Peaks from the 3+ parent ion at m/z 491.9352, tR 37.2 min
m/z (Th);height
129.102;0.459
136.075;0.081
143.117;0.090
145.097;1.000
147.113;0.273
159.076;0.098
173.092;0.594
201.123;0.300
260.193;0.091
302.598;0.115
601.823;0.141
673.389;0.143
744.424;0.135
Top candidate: TAVSAGDKAAAEAALK, probability 90%
Modifications: none | Chemical formula: C62H108N18O23 | Mass error: +0.2 ppm | Bond coverage: 6 of 15 | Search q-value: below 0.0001 | Protein match: Small ribosomal subunit protein bS20 (rpsT, A0A4Y4B5S7) | Residues: 37-52 | Neutral mass: 1472.784 Da | Residues whose order the peaks leave open: T1-A2, S4-K8, A10-A14
Identified fragments:
m/z 129.102: y1-H2O
m/z 145.097: a2
m/z 147.113: y1
m/z 159.076: int SA
m/z 173.092: b2
m/z 260.193: y2
m/z 601.823: y13++
m/z 673.389: y7
m/z 744.424: y8

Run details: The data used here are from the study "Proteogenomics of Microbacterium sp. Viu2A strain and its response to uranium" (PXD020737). Origin (species): Microbacterium sp. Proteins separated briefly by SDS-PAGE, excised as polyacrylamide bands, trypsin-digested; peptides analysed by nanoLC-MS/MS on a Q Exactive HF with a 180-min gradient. Sample conditions: strain: Viu2A. Proteolysis: trypsin. The instrument used was Q Exactive HF.